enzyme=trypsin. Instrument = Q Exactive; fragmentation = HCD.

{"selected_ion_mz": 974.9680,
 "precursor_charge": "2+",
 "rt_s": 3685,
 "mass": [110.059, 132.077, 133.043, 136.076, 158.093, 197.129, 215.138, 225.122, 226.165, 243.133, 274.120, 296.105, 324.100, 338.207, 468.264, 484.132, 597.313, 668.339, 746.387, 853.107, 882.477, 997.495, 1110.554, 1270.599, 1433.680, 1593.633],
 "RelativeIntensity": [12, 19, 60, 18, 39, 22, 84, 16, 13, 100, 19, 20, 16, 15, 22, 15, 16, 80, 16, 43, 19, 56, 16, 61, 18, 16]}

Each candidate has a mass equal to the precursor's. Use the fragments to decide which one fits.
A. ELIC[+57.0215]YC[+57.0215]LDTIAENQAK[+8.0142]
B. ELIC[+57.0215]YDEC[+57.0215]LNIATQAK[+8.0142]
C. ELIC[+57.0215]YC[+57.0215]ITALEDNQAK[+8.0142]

Answer: A

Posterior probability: 0.99
Matched peaks:
133.043 Imm-C(cam)
136.076 Imm-Y
215.138 a2
225.122 b2-H2O
226.165 y2
243.133 b2
274.120 internal-IC[+57.0215]
296.105 internal-C[+57.0215]Y-CO
324.100 internal-C[+57.0215]Y
338.207 b3-H2O
468.264 y4
484.132 internal-C[+57.0215]YC[+57.0215]
597.313 y5
668.339 y6
882.477 y8
997.495 y9
1270.599 y11
1433.680 y12